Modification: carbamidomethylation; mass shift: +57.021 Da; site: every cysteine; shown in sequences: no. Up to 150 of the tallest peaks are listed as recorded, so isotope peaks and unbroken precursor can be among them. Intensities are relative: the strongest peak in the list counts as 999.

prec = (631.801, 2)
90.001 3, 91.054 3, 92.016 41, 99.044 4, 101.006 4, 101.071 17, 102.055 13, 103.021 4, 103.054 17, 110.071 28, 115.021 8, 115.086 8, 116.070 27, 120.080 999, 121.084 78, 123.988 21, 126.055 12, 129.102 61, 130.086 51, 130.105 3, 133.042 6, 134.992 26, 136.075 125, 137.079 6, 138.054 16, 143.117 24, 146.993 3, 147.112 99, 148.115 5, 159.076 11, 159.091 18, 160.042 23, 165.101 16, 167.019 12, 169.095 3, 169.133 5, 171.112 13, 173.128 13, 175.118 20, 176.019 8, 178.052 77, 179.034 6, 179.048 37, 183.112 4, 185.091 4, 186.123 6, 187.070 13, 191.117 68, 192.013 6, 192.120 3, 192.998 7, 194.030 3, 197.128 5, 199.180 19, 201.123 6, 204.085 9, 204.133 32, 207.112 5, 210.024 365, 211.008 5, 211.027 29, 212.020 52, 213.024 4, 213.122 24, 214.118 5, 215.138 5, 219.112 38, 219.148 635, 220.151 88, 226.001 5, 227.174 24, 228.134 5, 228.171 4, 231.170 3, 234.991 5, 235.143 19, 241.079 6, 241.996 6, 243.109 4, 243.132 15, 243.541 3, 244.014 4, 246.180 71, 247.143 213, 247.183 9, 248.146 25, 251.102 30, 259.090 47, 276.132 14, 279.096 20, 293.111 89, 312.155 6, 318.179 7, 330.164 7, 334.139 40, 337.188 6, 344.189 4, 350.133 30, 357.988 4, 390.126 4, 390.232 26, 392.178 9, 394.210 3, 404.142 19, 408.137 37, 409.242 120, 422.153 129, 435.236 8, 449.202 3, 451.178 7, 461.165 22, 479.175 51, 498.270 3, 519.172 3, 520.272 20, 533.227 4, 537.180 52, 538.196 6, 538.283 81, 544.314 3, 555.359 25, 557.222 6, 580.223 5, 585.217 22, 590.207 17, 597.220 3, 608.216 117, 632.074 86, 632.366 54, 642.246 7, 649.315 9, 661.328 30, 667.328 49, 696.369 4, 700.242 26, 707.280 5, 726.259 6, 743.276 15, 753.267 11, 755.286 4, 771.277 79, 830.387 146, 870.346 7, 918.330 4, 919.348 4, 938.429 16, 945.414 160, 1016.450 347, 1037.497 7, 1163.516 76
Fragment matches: 147.11 [y1] | 246.18 [y2] | 409.24 [y3] | 538.28 [y4] | 667.33 [y5] | 830.39 [y6] | 945.41 [y7] | 1016.45 [y8] | 1163.52 [y9] | 247.14 [b2] | 318.18 [b3] | 129.10 [y1-H2O] | 130.09 [y1-NH3] | 228.17 [y2-H2O] | 520.27 [y4-H2O] | 649.32 [y5-H2O] | 219.15 [a2] | 159.08 [int. AD-CO] | 187.07 [int. AD] | 191.12 [int. FA-CO] | 219.11 [int. FA] | 241.08 [int. EE-H2O] | 251.10 [int. DY-CO] | 259.09 [int. EE] | 279.10 [int. DY] | 293.11 [int. YE] | 334.14 [int. FAD] | 350.13 [int. ADY] | 390.13 [int. DYE-H2O] | 392.18 [int. EYV] | 404.14 [int. YEE-H2O] | 408.14 [int. DYE] | 422.15 [int. YEE] | 479.18 [int. ADYE] | 537.18 [int. DYEE] | 585.22 [int. YEEY] | 102.06 [E immonium] | 120.08 [F immonium] | 136.08 [Y immonium] | 121.08 [F immonium 13C] | 130.11 [y1-H2O 13C] | 137.08 [Y immonium 13C] | 148.12 [y1 13C] | 192.12 [int. FA-CO 13C] | 220.15 [a2 13C] | 247.18 [y2 13C] | 248.15 [b2 13C]
Suggested sequence: VFADYEEYVK [99%]
Modified residues: none | Chemical formula: C60H83N11O19 | Share of listed intensity explained: 69% | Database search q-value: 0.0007 | Source protein: Glycogen phosphorylase, muscle form (PYGM, P00489) | Observed mass: 1261.587 Da | Order taken from the database: none

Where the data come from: Species of origin: Homo sapiens. Sample details: material: eccrine sweat; clinical group: healthy. The peptides come from proteins digested with trypsin. The mass spectrometer was Q Exactive Plus. Fragment peaks have been charge-reduced to 1+ wherever their charge could be determined.